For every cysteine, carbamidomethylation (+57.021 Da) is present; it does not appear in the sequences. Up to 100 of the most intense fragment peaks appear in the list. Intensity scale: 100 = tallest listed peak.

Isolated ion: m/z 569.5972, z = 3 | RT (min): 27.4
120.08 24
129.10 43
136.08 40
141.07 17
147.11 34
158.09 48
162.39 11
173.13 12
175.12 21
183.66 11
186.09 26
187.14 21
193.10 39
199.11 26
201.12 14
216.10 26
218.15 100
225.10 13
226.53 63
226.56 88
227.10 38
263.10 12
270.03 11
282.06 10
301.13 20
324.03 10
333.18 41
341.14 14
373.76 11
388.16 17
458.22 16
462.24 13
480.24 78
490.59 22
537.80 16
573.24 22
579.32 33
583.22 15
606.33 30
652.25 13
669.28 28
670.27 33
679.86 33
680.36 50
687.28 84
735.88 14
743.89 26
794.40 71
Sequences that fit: {"NAYHSNPENTVFDAK": "99%"}
Modified residues: none
Chemical formula: C74H107N21O26
Mass error: +0.1 ppm
Explained intensity: 64%
Bonds covered: 11 of 14
Neutral mass: 1705.770 Da
Ion assignments: [(147.11, "y1"), (218.15, "y2"), (333.18, "y3"), (480.24, "y4"), (579.32, "y5"), (680.36, "y6"), (794.40, "y7"), (462.24, "y8 2+"), (186.09, "b2"), (573.24, "b5"), (687.28, "b6"), (129.10, "y1-H2O"), (201.12, "y2-NH3"), (669.28, "b6-H2O"), (670.27, "b6-NH3"), (158.09, "a2"), (199.11, "internal PE-CO"), (216.10, "internal NT"), (225.10, "internal HS"), (227.10, "internal PE"), (263.10, "internal FD"), (301.13, "internal YH"), (388.16, "internal YHS"), (120.08, "imm(F)"), (136.08, "imm(Y)")]

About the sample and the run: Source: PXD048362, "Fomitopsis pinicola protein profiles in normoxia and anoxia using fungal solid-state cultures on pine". The sample analysed here came from Fomitopsis pinicola. Digestion enzyme: trypsin. Source instrument: Orbitrap Exploris 480.